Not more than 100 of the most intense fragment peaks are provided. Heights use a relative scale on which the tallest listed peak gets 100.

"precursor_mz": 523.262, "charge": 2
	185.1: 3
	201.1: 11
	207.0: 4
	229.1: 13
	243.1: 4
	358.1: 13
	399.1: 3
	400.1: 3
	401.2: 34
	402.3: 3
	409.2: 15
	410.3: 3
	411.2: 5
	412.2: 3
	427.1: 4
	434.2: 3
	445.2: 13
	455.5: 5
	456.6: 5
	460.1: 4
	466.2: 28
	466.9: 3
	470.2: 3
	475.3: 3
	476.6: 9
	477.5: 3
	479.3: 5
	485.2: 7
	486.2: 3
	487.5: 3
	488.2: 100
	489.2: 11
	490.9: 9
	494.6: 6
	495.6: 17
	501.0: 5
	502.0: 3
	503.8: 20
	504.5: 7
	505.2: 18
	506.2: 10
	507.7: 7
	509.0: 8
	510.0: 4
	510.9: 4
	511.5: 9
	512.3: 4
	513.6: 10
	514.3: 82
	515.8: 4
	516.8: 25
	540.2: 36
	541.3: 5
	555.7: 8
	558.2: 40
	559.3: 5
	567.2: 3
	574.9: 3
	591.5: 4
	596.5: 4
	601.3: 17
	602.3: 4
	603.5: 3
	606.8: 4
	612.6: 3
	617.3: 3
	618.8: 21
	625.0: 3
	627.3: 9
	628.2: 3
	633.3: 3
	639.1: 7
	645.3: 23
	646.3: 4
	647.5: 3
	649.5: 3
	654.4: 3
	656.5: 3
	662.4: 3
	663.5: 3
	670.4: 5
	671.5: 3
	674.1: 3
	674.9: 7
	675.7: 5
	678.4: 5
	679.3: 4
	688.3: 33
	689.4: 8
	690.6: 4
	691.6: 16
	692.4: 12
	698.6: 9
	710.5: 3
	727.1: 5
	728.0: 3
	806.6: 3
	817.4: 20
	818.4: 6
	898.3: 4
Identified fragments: a2 (201.1) | b2 (229.1) | b3 (358.1) | y3 (401.2) | y3 isotope (402.3) | y7++ (409.2) | b4-H2O (427.1) | b4 (445.2) | y4-H2O (470.2) | y4 (488.2) | y4 isotope (489.2) | p-H2O++ (514.3) | b5-H2O (540.2) | b5-H2O isotope (541.3) | b5 (558.2) | b5 isotope (559.3) | y5 (601.3) | y5 isotope (602.3) | b6-H2O (627.3) | b6-H2O isotope (628.2) | b6 (645.3) | b6 isotope (646.3) | y6-H2O (670.4) | y6 (688.3) | y6 isotope (689.4) | y7 (817.4) | y7 isotope (818.4)
Top hit: DLESLSPRE (confident)
Mods: none | Chemical formula: C43H72N12O18 | Share of listed intensity explained: 54% | Termini: one end was not made by the enzyme | Order taken from the database: D1-L2, P7-E9

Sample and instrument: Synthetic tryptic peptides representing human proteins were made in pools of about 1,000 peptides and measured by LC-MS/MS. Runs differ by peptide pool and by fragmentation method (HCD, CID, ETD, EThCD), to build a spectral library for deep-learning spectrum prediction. Recorded for this sample: run type: standard; material: synthetic tryptic peptide pool. Instrument: Orbitrap Fusion ETD (fragmentation by CID). Fragment tolerance: 0.5 m/z. The peptides are synthetic standards.